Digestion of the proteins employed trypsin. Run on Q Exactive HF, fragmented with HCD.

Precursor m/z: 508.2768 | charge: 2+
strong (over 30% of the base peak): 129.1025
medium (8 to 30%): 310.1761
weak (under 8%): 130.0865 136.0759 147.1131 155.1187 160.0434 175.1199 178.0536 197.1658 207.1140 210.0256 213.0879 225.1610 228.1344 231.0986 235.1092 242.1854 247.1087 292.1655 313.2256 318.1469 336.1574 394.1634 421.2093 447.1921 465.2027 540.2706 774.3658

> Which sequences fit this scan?
LKAYTEYK (near certain, 99%)

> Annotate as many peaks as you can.
147.1131 -> y1, 310.1761 -> y2, 540.2706 -> y4, 774.3658 -> y6, 242.1854 -> b2, 313.2256 -> b3, 129.1025 -> y1-H2O, 130.0865 -> y1-NH3, 292.1655 -> y2-H2O, 421.2093 -> y3-H2O, 225.1610 -> b2-NH3, 318.1469 -> int AYT-H2O, 336.1574 -> int AYT, 394.1634 -> int YTE, 136.0759 -> immonium Y

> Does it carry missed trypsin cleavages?
n = 1; after K2.